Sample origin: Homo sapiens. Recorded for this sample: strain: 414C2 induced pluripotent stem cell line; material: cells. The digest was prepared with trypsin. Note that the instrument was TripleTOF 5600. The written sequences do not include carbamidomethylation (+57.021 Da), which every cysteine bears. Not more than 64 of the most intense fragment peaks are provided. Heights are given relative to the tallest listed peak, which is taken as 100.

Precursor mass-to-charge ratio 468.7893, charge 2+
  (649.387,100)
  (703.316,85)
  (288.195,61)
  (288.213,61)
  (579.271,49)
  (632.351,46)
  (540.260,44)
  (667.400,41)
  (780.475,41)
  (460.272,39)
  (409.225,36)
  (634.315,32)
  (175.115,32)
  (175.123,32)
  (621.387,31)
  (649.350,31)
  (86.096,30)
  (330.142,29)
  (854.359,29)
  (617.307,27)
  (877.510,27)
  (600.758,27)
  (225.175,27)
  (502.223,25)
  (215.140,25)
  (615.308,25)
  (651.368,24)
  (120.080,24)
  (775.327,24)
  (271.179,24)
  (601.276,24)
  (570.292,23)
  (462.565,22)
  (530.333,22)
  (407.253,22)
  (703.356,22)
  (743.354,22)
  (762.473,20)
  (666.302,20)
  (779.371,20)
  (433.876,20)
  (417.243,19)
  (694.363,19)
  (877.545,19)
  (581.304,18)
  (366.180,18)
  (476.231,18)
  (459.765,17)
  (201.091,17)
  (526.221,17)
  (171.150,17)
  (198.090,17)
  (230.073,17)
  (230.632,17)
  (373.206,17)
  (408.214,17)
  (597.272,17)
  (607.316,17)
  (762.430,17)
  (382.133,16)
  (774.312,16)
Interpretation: RIHLELR (confidence 99%)
PTMs: none
Calculated monoisotopic mass: 935.5665 Da
Intensity explained: 27%
Bonds covered: 6 of 6
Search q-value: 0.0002
Observed mass: 935.564 Da
Order not fixed by the main ion series: none
Labelled peaks:
649.39 → b5
632.35 → b5-NH3
667.40 → y5
780.48 → y6
460.27 → precursor-NH3²⁺
175.12 → y1
621.39 → a5
86.10 → immonium L/I
271.18 → y2-NH3
530.33 → y4
407.25 → b3
762.47 → b6
417.24 → y3